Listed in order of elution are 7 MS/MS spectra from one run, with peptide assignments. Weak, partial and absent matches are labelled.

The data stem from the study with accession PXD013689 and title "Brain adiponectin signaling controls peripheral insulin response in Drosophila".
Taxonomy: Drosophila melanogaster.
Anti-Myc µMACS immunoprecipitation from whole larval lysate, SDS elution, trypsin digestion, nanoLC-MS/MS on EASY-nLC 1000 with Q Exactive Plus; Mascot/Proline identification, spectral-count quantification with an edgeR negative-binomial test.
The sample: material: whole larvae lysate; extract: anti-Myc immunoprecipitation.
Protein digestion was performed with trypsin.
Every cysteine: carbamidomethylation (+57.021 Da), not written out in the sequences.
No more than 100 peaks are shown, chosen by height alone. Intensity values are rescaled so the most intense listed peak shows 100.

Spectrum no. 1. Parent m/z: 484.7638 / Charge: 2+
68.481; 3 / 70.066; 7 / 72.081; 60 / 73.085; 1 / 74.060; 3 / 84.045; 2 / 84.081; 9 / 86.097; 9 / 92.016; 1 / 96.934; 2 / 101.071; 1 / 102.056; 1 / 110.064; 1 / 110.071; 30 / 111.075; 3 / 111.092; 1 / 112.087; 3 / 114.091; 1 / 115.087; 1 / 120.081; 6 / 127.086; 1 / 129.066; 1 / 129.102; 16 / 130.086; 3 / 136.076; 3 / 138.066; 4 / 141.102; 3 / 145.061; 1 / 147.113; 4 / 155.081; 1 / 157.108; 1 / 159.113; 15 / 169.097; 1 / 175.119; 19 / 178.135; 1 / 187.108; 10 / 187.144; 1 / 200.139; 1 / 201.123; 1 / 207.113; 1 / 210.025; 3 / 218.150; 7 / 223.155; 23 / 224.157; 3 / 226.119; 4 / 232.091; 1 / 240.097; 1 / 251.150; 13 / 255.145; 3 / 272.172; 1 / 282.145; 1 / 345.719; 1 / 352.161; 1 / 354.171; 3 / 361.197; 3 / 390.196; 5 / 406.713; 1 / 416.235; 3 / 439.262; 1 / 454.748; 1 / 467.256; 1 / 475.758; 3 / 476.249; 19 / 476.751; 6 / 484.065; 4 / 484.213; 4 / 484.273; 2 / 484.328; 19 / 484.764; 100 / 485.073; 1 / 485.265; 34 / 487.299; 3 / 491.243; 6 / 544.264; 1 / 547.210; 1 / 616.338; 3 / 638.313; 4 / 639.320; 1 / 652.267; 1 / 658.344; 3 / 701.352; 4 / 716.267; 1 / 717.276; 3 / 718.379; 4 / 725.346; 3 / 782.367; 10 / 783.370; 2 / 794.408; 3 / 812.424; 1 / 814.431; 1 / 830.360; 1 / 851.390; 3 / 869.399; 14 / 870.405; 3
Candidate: HIQCVRR (prob. 25%)
Peaks accounted for:
  175.119 y1
  718.379 y5
  416.235 y6++
  251.150 b2
  638.313 b5
  794.408 b6
  157.108 y1-H2O
  701.352 y5-NH3
  814.431 y6-NH3
  361.197 b3-H2O
  223.155 a2
  475.758 p-H2O++
  476.249 p-NH3++
  484.764 p++
  544.264 internal-QCVR
  72.081 imm. V
  84.045 imm. Q-NH3
  86.097 imm. L/I
  101.071 imm. Q
  110.071 imm. H
  112.087 imm. R-NH3
  73.085 imm. V isotope
  111.075 imm. H isotope
  224.157 a2 isotope
  476.751 p-NH3++ isotope
  485.265 p++ isotope
  639.320 b5 isotope

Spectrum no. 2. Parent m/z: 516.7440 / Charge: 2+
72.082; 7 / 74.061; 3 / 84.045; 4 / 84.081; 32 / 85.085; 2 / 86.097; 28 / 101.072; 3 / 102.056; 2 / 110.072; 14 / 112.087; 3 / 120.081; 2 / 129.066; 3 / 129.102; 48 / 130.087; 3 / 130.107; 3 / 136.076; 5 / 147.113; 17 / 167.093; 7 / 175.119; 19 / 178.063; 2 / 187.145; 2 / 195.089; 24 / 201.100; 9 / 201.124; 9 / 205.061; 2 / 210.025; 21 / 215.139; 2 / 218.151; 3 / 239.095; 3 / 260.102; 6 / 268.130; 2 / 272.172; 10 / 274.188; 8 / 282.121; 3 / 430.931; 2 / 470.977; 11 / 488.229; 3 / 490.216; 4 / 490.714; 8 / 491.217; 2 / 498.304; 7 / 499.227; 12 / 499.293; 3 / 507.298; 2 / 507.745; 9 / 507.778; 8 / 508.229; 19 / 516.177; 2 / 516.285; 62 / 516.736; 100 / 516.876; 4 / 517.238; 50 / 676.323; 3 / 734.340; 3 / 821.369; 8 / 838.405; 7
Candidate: GHSCYRPR (prob. 75%)
Peaks accounted for:
  175.119 y1
  272.172 y2
  838.405 y6
  488.229 y7++
  195.089 b2
  282.121 b3
  734.340 y5-NH3
  821.369 y6-NH3
  167.093 a2
  507.745 p-H2O++
  508.229 p-NH3++
  110.072 imm. H
  112.087 imm. R-NH3
  136.076 imm. Y

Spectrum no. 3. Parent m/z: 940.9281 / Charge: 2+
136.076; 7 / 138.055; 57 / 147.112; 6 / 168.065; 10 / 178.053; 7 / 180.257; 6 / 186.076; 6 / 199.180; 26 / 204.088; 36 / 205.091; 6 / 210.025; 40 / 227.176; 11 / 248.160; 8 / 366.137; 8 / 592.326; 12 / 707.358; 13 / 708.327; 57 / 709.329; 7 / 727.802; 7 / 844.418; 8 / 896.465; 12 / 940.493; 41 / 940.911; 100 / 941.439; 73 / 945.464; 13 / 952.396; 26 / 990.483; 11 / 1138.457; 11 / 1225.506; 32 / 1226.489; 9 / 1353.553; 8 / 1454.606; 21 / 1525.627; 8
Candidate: none found

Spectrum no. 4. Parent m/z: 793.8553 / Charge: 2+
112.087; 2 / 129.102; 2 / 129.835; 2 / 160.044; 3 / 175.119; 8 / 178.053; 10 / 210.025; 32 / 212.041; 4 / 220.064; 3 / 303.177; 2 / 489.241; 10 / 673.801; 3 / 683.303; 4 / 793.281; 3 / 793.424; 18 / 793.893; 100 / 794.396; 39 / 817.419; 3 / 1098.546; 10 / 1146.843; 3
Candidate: none found

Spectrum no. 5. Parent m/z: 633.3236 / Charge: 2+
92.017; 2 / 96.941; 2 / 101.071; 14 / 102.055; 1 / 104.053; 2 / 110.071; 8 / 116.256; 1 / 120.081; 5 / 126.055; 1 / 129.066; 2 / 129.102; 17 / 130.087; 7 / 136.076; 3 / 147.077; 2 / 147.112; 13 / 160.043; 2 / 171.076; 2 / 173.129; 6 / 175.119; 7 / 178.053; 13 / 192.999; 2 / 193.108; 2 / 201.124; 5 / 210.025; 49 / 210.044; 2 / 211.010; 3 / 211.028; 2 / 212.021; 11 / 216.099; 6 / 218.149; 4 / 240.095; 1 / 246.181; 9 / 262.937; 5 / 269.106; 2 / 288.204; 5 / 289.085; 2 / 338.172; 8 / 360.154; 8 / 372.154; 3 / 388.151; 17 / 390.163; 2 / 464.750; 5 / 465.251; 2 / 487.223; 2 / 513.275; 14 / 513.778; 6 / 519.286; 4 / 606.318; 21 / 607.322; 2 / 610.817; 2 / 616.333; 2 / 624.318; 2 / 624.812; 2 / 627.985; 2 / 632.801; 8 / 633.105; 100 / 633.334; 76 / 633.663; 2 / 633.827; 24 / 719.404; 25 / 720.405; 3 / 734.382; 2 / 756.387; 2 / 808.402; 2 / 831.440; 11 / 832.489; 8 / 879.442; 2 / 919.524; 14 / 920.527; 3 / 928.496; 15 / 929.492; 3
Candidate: no reliable match

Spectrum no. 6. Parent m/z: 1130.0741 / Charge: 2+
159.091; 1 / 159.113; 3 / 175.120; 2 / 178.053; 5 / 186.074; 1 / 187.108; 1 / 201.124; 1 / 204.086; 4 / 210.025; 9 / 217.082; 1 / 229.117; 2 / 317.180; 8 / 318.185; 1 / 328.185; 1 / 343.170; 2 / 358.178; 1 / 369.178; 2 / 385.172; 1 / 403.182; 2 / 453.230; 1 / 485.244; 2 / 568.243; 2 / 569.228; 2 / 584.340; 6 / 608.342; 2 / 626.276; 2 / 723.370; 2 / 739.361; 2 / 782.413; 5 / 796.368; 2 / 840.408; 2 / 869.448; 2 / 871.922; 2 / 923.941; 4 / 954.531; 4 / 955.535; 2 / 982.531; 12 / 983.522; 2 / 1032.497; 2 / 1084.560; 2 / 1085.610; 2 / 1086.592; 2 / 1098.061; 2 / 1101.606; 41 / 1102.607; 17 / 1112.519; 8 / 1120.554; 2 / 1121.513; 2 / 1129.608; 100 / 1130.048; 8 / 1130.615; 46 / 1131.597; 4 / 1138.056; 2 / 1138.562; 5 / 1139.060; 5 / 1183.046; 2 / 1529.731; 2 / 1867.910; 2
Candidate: no reliable match

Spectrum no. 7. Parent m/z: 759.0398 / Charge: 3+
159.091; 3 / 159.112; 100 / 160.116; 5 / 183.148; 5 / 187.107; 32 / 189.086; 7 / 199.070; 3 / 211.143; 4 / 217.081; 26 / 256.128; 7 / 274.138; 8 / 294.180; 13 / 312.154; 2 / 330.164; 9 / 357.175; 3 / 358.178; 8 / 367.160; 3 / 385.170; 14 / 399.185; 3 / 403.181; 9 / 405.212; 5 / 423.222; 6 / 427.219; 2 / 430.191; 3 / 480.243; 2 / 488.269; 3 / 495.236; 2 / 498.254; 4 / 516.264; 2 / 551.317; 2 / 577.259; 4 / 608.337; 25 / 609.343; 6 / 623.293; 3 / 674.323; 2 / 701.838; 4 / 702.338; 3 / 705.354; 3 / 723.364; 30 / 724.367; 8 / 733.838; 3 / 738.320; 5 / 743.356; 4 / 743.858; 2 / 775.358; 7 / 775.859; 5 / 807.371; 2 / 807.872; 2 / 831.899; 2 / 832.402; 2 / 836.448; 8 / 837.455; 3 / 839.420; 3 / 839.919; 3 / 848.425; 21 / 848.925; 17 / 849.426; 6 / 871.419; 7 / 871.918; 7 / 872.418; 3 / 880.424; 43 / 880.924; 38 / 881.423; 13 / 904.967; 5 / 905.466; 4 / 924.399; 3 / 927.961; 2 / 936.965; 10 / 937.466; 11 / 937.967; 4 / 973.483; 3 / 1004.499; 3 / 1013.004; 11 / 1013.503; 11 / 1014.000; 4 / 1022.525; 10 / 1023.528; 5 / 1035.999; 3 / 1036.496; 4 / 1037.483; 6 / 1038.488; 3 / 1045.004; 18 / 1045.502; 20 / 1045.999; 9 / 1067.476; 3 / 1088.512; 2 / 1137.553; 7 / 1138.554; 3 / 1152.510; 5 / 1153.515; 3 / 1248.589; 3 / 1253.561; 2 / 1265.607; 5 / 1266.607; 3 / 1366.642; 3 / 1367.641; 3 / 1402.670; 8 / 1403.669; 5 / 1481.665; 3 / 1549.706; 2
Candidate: no reliable match